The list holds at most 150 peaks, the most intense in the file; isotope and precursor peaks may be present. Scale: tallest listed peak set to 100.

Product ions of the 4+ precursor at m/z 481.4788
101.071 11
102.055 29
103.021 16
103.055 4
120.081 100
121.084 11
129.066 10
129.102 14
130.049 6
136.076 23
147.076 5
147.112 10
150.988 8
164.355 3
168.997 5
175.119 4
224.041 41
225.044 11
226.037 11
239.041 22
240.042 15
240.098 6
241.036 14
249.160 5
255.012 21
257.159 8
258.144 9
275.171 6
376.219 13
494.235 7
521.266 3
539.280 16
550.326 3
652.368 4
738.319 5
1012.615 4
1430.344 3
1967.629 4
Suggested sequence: M[+15.9949]PHNLEEQFEIYTQK (0.90)
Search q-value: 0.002
Neutral mass: 1921.886 Da
Labelled peaks: y1 = 147.11, y2 = 275.17, y3 = 376.22, y4 = 539.28, y5 = 652.37, b6 = 738.32, y1-H2O = 129.10, y2-H2O = 257.16, y2-NH3 = 258.14, y4-H2O = 521.27, int. HNLE = 494.24, imm Q = 101.07, imm E = 102.06, imm F = 120.08, imm Y = 136.08, imm F 13C = 121.08

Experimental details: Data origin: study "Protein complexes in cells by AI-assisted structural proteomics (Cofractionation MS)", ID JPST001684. Origin (species): Bacillus subtilis subsp. subtilis str. 168. The peptides come from proteins digested with trypsin. These spectra were measured on Q Exactive.